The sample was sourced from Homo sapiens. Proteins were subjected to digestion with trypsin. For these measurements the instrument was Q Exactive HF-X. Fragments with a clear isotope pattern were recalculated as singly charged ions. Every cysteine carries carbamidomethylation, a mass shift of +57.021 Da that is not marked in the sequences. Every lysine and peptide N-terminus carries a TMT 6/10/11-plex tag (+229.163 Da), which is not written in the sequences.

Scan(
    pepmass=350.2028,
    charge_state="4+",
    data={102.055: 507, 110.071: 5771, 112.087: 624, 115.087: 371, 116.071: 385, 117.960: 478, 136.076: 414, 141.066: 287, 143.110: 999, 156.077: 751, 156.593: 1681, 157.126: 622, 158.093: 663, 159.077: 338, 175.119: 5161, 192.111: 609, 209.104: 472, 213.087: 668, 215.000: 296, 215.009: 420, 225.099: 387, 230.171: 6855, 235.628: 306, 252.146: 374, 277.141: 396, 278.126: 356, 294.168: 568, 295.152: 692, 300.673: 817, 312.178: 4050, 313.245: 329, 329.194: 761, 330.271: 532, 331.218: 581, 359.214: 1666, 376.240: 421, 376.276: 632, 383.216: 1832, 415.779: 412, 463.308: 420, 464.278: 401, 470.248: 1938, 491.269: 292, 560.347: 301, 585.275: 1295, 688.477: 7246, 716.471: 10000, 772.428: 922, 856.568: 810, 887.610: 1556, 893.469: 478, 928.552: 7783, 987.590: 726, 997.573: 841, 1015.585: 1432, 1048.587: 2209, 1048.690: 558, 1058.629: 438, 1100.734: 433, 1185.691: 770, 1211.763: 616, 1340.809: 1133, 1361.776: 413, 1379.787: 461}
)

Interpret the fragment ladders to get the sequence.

Precursor (4+) at m/z 350.2028: neutral mass 1396.782 Da.

Start at 19.018 (water plus a proton) and follow the y series from the C-terminus:
y1 175.119: +156.101 = R
y2 312.178: +137.059 = H
y3 383.216: +71.038 = A
y4 470.248: +87.032 = S
y5 585.275: +115.027 = a mass that would fit D
Last y ion to whole peptide (MH+): 812.51 = a gap that this step does not resolve

From a start of one proton (1.007), the b ions read from the N-terminal end:
b1 359.214: +358.207 = E with the terminal +229.16
b2 716.471: +357.257 = K(+229.16)
b4 928.552: +212.081 = tentatively D + P, order unknown
b5 1015.585: +87.033 = S
The gap from the last b ion to the whole peptide (MH+, less water) is 364.19, which corresponds to a gap that this step does not resolve

Between the cleavages of b 716.471 and y 585.275, by the precursor mass: 97.05 = P

From these steps alone: EKP[115.027 Da]SAHR.

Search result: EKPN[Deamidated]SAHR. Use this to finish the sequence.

N[Deamidated] accounts for the 115.027 gap (calc. 115.027).
Its calculated mass is 1396.783 Da, and the precursor gives 1396.782.

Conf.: 99%
Matched peaks: 102.055 (imm E), 110.071 (imm H), 112.087 (imm R-NH3), 141.066 (SA-H2O internal), 156.593 (y2^2), 158.093 (y1-NH3), 159.077 (SA internal), 175.119 (y1), 192.111 (y3^2), 209.104 (AH internal), 213.087 (PN[Deamidated] internal), 230.171 (cleaved tag), 235.628 (y4^2), 294.168 (y2-H2O), 295.152 (y2-NH3), 312.178 (y2), 331.218 (a1), 359.214 (b1), 383.216 (y3), 470.248 (y4), 585.275 (y5), 688.477 (a2), 716.471 (b2), 928.552 (b4), 987.590 (a5), 997.573 (b5-H2O), 1015.585 (b5)